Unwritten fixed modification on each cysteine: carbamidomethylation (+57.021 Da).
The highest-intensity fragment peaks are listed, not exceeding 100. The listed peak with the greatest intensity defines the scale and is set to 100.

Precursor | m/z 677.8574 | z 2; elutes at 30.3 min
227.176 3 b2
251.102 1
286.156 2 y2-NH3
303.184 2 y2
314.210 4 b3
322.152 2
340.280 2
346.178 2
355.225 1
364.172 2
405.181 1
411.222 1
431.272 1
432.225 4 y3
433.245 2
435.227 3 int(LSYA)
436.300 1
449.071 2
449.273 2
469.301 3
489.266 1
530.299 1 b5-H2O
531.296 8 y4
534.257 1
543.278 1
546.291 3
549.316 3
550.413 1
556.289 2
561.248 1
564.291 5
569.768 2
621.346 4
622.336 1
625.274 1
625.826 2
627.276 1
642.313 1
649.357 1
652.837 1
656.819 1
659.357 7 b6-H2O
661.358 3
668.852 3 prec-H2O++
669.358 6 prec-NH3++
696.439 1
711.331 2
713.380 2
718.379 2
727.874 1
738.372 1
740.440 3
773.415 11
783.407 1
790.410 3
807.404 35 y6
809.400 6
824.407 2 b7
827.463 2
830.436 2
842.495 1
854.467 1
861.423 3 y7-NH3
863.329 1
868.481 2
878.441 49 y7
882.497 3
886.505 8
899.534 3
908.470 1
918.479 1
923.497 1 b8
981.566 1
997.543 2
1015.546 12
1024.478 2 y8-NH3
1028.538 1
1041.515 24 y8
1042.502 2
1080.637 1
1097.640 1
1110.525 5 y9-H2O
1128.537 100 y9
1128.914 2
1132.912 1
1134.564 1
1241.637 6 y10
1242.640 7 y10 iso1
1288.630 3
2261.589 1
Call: ILSYAEFVEQR
ID confidence: 0.99
Cleavages seen: 8 of 10; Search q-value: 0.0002; From protein: Myosin protein (AM587_10012841, W2LUB4); Position in protein: 131-141; Taxon: Phytophthora nicotianae; Measured neutral mass: 1353.700 Da; Residues the ladder does not order: E6-F7, Q10-R11

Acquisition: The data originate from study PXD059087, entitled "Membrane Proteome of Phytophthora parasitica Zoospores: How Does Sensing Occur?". The sample was taken from Phytophthora nicotianae. Experimental condition: material: zoospore flagella membrane fraction; time: zoospore stage; medium: V8 liquid medium, then 2% water agar for 7 days, zoospores released in water; extract: membrane-enriched (Mem-PER), SDS-PAGE gel band in-gel tryptic digest. The peptides come from proteins digested with trypsin. Which instrument? timsTOF Pro.